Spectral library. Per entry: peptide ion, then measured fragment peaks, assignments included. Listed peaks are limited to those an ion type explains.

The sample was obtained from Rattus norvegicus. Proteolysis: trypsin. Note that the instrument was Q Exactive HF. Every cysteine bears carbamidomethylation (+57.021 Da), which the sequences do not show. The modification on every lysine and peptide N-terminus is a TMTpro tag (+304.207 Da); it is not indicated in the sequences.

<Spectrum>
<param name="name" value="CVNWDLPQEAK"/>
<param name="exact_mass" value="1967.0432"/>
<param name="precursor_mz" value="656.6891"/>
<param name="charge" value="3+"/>
<m_z>1092.547 1075.518 1064.552 979.462 962.436 876.511 864.434 858.498 836.441 779.458 762.431 678.356 651.400 650.361 633.389 564.313 536.318 522.357 465.245 451.320 438.759 437.253 430.246 416.156 381.228 355.161 305.214 302.113 301.129 261.682 258.108 240.098 230.113 226.119 214.119 211.144 198.124 183.149 159.092</m_z>
<intensity>27 2 7 100 17 37 7 2 5 15 15 49 46 3 6 22 4 43 23 44 26 7 12 3 10 15 12 7 2 3 4 2 2 34 2 1 11 2 23</intensity>
<ann>"b6" "b6-NH3" "a6" "b5" "b5-NH3" "y5" "b4" "y5-H2O" "a4" "y4" "y4-NH3" "b3" "y3" "a3" "y3-H2O" "b2" "a2" "y2" "b1" "y1" "y5²⁺" "a1" "y5-NH3²⁺" "internal NWD" "y4-H2O²⁺" "internal PQE" "tag ion" "internal WD" "internal NW" "y2²⁺" "internal QE" "internal QE-H2O" "internal QE-CO" "internal PQ" "internal VN" "internal LP" "internal PQ-CO" "internal LP-CO" "Imm-W"</ann>
</Spectrum>
Estimated probability: 0.99

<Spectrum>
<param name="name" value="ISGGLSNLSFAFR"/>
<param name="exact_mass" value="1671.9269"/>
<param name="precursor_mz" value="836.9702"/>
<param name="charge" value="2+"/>
<m_z>1672.934 1481.784 1351.756 1255.643 1237.630 1168.610 1133.652 1115.640 1111.589 1054.564 941.483 933.532 854.450 828.458 827.966 819.491 740.410 732.455 704.466 627.325 619.374 562.353 540.292 505.331 418.298 393.225 390.303 376.198 322.187 305.214 305.160 228.134 202.082 175.119 158.092 120.081</m_z>
<intensity>100 3 1 27 1 7 3 2 3 1 4 5 2 2 3 3 2 4 1 2 3 1 2 3 13 1 8 2 1 11 2 1 1 11 3 12</intensity>
<ann>"prec" "b12-NH3" "b11" "y12" "y12-H2O" "y11" "b9" "b9-H2O" "y10" "y9" "y8" "b7" "y7" "prec-NH3²⁺" "prec-H2O²⁺" "b6" "y6" "b5" "a5" "y5" "b4" "b3" "y4" "b2" "b1" "y3" "a1" "y3-NH3" "y2" "tag ion" "y2-NH3" "internal GGL" "internal SGG" "y1" "y1-NH3" "Imm-F"</ann>
</Spectrum>
Estimated probability: 0.99

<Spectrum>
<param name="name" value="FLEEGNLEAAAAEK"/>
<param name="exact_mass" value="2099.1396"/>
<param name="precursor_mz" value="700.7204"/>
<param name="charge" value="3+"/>
<m_z>1307.679 1290.658 1236.644 1219.616 1107.600 1089.587 1079.606 994.516 993.547 977.494 976.505 966.521 880.473 864.511 862.463 823.452 805.442 795.456 793.474 722.437 704.426 694.409 666.415 651.400 633.389 580.362 565.367 562.352 537.374 452.282 451.320 424.288 414.198 343.161 314.171 305.214 301.114 285.156 283.104 272.122 259.092 243.134 241.082 228.134 215.139 214.119 201.087 200.139 173.092 172.072 143.081 120.081 115.087</m_z>
<intensity>3 3 12 8 51 7 3 100 3 6 6 9 34 11 4 36 5 2 15 29 1 49 2 41 1 34 27 7 1 14 32 1 1 1 2 5 5 2 4 2 2 7 2 1 1 2 4 2 2 4 5 1 4</intensity>
<ann>"b9" "b9-NH3" "b8" "b8-NH3" "b7" "b7-H2O" "a7" "b6" "y7" "b6-NH3" "b6-H2O" "a6" "b5" "y6" "b5-H2O" "b4" "b4-H2O" "a4" "y5" "y4" "y4-H2O" "b3" "a3" "y3" "y3-H2O" "y2" "b2" "y2-H2O" "a2" "b1" "y1" "a1" "internal EGNL" "internal EAAA" "internal LEA" "tag ion" "internal EGN" "internal GNL" "internal EGN-H2O" "internal EAA" "internal EE" "internal LE" "internal EE-H2O" "internal NL" "internal LE-CO" "internal AAA" "internal EA" "internal NL-CO" "internal EA-CO" "internal GN" "internal AA" "Imm-F" "internal AA-CO"</ann>
</Spectrum>
Estimated probability: 0.99

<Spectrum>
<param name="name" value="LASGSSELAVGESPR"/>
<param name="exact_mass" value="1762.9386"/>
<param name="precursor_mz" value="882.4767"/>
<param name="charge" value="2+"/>
<m_z>1763.944 1405.749 1346.654 1275.617 1219.686 1188.585 1131.566 1120.617 1049.579 1044.532 936.496 828.457 720.421 715.374 644.336 576.368 545.268 489.335 418.298 390.303 359.203 342.177 305.214 272.172 255.145 175.119</m_z>
<intensity>100 1 15 8 2 4 2 5 3 2 5 5 1 2 1 2 2 4 8 3 5 1 3 2 4 2</intensity>
<ann>"prec" "b12" "y14" "y13" "b10" "y12" "y11" "b9" "b8" "y10" "b7" "y8" "b5" "y7" "y6" "b3" "y5" "b2" "b1" "a1" "y3" "y3-NH3" "tag ion" "y2" "y2-NH3" "y1"</ann>
</Spectrum>
Estimated probability: 0.99

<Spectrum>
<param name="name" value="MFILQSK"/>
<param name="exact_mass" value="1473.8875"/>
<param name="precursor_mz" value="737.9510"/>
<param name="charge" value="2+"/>
<m_z>1039.648 1024.583 1006.572 937.550 909.556 892.579 809.492 779.495 696.408 666.410 649.385 648.401 583.323 555.329 538.352 451.320 436.255 408.260 305.214 261.160 233.166 120.081</m_z>
<intensity>31 15 3 16 3 11 33 77 100 75 13 4 96 17 60 35 74 22 33 4 2 6</intensity>
<ann>"y6" "b6" "b6-H2O" "b5" "a5" "y5" "b4" "y4" "b3" "y3" "y3-NH3" "y3-H2O" "b2" "a2" "y2" "y1" "b1" "a1" "tag ion" "internal FI" "internal FI-CO" "Imm-F"</ann>
</Spectrum>
Estimated probability: 0.99